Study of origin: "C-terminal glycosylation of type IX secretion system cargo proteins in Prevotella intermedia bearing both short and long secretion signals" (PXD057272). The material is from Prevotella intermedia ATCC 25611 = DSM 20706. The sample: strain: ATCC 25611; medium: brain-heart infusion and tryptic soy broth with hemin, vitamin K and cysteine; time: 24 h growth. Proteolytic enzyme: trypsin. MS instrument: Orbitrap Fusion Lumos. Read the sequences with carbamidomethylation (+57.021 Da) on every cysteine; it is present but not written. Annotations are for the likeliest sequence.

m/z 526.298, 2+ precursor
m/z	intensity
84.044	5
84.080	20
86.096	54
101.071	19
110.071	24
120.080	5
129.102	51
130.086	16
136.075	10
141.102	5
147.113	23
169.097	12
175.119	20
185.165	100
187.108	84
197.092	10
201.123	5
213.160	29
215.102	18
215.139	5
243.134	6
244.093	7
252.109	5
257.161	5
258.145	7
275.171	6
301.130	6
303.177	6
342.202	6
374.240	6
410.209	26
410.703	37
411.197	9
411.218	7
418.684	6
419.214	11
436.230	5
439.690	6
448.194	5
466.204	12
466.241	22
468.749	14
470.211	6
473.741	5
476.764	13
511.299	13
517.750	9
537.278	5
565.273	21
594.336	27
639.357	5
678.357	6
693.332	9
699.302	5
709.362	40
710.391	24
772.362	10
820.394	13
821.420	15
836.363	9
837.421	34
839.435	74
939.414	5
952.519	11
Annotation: 147.11 y1 +K, 275.17 y2 +Q, 374.24 y3 +V, 511.30 y4 +H, 639.36 y5 +Q, 710.39 y6 +A, 839.44 y7 +E, 952.52 y8 +I, 476.76 y8++, 213.16 b2 +VI, 342.20 b3 +E, 678.36 b6 +AQH, 129.10 y1-H2O, 130.09 y1-NH3, 257.16 y2-H2O, 258.15 y2-NH3, 821.42 y7-H2O, 411.22 y7-H2O++, 185.17 a2, 215.14 int IE-CO, 243.13 int IE, 436.23 int AQHV, 466.20 int EAQH, 84.04 imm. E-H2O, 84.08 imm. K-NH3, 86.10 imm. L/I, 101.07 imm. Q, 110.07 imm. H
Top candidate: VIEAQHVQK
How sure: high, 99%
PTMs: none
Formula: C46H78N14O14
Calculated mass: 1050.5822 Da
Intensity explained: 52%
Backbone bonds with an ion: 8 of 8
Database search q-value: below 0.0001
Taxon: Prevotella intermedia
Residues the ladder does not order: none
Probable co-eluting peptide: DVQDKYQR (2+, m/z 526.26): 175.12 y1, 215.10 b2, 303.18 y2, 466.24 y3, 594.34 y4, 709.36 y5, 837.42 y6